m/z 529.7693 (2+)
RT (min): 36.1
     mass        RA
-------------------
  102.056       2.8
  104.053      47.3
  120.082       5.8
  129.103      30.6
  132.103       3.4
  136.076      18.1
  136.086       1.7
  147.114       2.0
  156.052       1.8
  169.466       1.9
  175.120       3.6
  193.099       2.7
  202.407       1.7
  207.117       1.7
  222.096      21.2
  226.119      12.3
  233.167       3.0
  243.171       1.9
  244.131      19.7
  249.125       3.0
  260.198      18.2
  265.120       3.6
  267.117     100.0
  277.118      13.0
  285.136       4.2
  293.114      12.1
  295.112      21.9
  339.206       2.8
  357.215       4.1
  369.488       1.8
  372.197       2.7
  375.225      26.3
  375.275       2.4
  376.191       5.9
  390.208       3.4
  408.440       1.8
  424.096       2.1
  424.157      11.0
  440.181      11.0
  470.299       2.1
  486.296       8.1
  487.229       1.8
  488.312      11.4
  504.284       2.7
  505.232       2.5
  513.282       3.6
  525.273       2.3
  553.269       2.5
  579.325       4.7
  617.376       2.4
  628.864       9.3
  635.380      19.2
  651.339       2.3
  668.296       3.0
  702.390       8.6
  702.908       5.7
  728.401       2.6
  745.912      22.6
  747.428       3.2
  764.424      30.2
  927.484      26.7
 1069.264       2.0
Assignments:
| m/z | ion |
|---|---|
| 102.056 | E immonium |
| 104.053 | M immonium |
| 120.082 | F immonium |
| 132.103 | y1 |
| 136.076 | Y immonium |
| 243.171 | y2-NH3 |
| 244.131 | internal-DK |
| 249.125 | internal-EF-CO |
| 260.198 | y2 |
| 265.120 | internal-YE-CO |
| 267.117 | a2 |
| 277.118 | internal-EF |
| 293.114 | internal-YE |
| 295.112 | b2 |
| 357.215 | y3-H2O |
| 372.197 | internal-EFI-H2O |
| 375.225 | y3 |
| 376.191 | internal-FID |
| 390.208 | internal-EFI |
| 424.157 | b3 |
| 440.181 | internal-YEF |
| 470.299 | y4-H2O |
| 488.312 | y4 |
| 504.284 | internal-FIDK |
| 505.232 | internal-EFID |
| 553.269 | internal-YEFI |
| 617.376 | y5-H2O |
| 635.380 | y5 |
| 764.424 | y6 |
| 927.484 | y7 |
Interpretation: MYEFIDKL (0.99)
Molecular formula: C50H75N9O14S; Calculated monoisotopic mass: 1057.5154 Da; Precursor mass error: +8.1 ppm; Matched intensity: 71%; Cleavages seen: 7 of 7; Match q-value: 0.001; Protein match: Large ribosomal subunit protein uL5 (rplE, A0A1M6G908); Position in protein: 96-103; Observed mass: 1057.524 Da; Specificity: one end was not made by the enzyme

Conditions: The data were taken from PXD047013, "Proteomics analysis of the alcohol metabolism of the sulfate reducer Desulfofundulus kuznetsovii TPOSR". Material from Desulfofundulus sp. TPOSR was analysed. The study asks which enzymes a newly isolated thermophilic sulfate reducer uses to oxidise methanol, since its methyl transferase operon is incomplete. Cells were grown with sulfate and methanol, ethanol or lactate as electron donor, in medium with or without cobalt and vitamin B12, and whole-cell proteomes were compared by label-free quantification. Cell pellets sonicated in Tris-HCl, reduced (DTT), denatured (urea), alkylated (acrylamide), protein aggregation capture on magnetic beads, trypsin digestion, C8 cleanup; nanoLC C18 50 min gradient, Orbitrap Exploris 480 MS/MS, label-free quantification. Sample details: strain: TPOSR (DSM 110707); genome: GCF_011393055.1; material: cells; treatment: lactate (20 mM) as electron donor; time: mid-exponential phase. Digestion enzyme: trypsin. How were the spectra acquired? On Orbitrap Exploris 480, using HCD.